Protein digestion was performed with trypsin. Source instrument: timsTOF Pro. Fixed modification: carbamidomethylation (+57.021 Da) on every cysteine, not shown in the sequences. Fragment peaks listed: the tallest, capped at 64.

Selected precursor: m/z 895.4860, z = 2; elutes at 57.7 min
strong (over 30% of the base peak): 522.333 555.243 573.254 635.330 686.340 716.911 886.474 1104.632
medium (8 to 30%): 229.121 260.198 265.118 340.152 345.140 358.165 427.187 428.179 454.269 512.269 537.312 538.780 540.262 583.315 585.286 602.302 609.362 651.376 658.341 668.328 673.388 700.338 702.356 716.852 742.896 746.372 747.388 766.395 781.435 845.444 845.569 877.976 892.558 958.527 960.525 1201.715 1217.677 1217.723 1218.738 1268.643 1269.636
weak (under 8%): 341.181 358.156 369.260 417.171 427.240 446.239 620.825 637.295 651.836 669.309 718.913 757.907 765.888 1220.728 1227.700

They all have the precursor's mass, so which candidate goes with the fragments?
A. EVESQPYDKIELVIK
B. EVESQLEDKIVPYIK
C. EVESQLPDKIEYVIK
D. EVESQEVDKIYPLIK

Candidate C: EVESQLPDKIEYVIK.

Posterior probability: 0.99
Identified fragments: 229.121 b2+ | 260.198 y2+ | 340.152 b3-H2O+ | 341.181 internal PDK | 345.140 internal ESQ | 358.165 b3+ | 427.187 b4-H2O+ | 454.269 internal LPDK | 522.333 y4+ | 555.243 b5-H2O+ | 573.254 b5+ | 583.315 internal PDKIE | 609.362 y10++ | 651.376 y5+ | 658.341 a6+ | 668.328 b6-H2O+ | 669.309 b6-NH3+ | 673.388 y11++ | 686.340 b6+ | 716.911 y12++ | 746.372 internal PDKIEY | 765.888 b13++ | 781.435 y13++ | 886.474 prec-H2O++ | 892.558 y7+ | 1104.632 y9+ | 1217.723 y10+ | 1268.643 b11+ | 1269.636 b11+ isotope